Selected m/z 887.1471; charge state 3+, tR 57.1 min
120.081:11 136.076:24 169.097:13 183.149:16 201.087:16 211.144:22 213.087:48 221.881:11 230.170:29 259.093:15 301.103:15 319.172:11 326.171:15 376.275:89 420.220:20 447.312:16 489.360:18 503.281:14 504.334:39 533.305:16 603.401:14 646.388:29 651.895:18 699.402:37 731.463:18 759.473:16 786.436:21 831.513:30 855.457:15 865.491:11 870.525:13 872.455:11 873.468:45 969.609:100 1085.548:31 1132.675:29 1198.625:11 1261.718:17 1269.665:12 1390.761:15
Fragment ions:
319.172 → y3
420.220 → y4
533.305 → y5
646.388 → y6
759.473 → y7
969.609 → y9
1132.675 → y10
1261.718 → y11
1390.761 → y12
503.281 → b2
699.402 → b4
786.436 → b5
873.468 → b6
1085.548 → b8
1198.625 → b9
1269.665 → b10
855.457 → b6-H2O
183.149 → int. PL-CO
201.087 → int. AE
211.144 → int. PL
213.087 → int. PD
259.093 → int. EE
326.171 → int. PDL
136.076 → immonium Y
230.170 → tag ion
Best hit: [TMT6plex]-WSPVSSPDLAEEYPLILITGSR
Confidence: near certain, 99%
Could also be: none
Modifications: a TMT 6/10/11-plex tag on the N-terminus; Molecular formula: C119[13C]4H192N27[15N]O37; Mass error: +3.3 ppm; Bonds covered: 15 of 21; Measured neutral mass: 2658.419 Da

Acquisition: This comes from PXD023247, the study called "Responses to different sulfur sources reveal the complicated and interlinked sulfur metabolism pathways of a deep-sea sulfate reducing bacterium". Material from Oceanidesulfovibrio marinus was analysed. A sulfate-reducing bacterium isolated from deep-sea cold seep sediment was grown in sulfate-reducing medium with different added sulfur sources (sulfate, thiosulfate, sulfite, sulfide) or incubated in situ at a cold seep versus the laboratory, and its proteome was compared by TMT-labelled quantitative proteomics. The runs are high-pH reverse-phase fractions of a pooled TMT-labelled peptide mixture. Experimental condition: run type: fraction series; strain: CS1; material: cells. Enzyme used for proteolysis: trypsin. The spectra come from Q Exactive Plus, and fragmentation was by HCD.